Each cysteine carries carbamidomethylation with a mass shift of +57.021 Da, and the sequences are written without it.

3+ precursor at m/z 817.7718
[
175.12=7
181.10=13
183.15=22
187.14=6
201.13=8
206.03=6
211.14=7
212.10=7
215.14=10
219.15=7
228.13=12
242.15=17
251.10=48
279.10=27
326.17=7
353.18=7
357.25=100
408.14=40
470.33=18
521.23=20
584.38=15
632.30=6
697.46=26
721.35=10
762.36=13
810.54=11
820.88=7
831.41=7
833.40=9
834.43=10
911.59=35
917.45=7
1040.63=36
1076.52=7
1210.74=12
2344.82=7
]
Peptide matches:
1. DYELQLASYSAGLETLLNIPIK | confident, 99%
Mods: none
Formula: C112H179N25O36
Monoisotopic mass: 2450.2945 Da
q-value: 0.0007
Organism: Danio rerio
Precursor neutral mass: 2450.294 Da
Assignments:
mz,ion
183.15,internal-IP-CO
187.14,internal-TL-CO
211.14,internal-IP
215.14,internal-TL
228.13,internal-LN
242.15,internal-LQ
251.10,a2
279.10,b2
357.25,y3
408.14,b3
470.33,y4
521.23,b4
584.38,y5
697.46,y6
762.36,b6
810.54,y7
833.40,b7
911.59,y8
1040.63,y9
1210.74,y11

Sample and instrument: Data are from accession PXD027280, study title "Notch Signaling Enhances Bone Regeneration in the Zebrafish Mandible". Sample: Danio rerio. The digest was prepared with trypsin. Instrument | Q Exactive HF. The peak lists were processed by MaxQuant, which moves fragments of known charge to their 1+ m/z.